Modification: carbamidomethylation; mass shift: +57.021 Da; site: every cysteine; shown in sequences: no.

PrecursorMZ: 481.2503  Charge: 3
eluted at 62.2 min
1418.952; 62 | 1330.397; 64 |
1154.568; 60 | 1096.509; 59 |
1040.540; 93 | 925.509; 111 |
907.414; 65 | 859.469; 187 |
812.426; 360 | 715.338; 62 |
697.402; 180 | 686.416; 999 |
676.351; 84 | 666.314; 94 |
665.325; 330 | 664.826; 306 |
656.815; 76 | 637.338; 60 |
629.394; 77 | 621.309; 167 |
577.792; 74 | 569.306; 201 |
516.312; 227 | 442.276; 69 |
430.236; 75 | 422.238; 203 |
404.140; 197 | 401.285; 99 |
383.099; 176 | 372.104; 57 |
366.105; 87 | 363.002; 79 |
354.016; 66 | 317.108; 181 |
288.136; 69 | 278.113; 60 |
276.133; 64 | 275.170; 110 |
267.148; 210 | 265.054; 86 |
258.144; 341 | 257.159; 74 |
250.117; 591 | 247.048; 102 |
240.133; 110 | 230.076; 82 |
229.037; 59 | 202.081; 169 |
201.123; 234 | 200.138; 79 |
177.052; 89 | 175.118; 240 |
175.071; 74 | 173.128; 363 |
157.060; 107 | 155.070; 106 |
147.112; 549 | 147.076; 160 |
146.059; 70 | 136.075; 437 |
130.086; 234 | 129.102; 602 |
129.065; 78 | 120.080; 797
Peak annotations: y1 at 147.112, y2 at 275.170, y3 at 422.238, y4 at 569.306, y5 at 697.402, y6 at 812.426, y7 at 925.509, y8 at 1040.540, y9 at 1154.568, y9^2 at 577.792, y10^2 at 621.309, y11^2 at 664.826, b2 at 201.123, y1-H2O at 129.102, y1-NH3 at 130.086, y2-H2O at 257.159, y2-NH3 at 258.144, a2 at 173.128, int(SND) at 317.108, int(SSND) at 404.140, Imm-F at 120.080, y11^2 M+1 at 665.325
First choice: ISSNDLDKFFQK
Estimated probability: 99%
Molecular formula: C65H100N16O21; Calculated mass: 1440.7249 Da; Error: +2.9 ppm; Intensity explained: 50%; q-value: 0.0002; Source protein: Nucleoporin NUP49/NSP49 (NUP49, Q02199); Protein positions: 364-375; Protein's organism: Saccharomyces cerevisiae; Measured neutral mass: 1440.729 Da; Stretches of unproven order: none

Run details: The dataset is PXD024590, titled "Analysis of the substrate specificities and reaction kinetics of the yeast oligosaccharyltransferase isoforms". Source organism: Saccharomyces cerevisiae. The sample: strain: BY4742 derivative; material: purified oligosaccharyltransferase complex; genotype: OST3 complex only (ost6 deletion, OST3 overexpression, OST4-1D4 tag); extract: tryptic peptides, EndoH deglycosylated. Cleaved with trypsin. Which instrument and fragmentation? Q Exactive and HCD.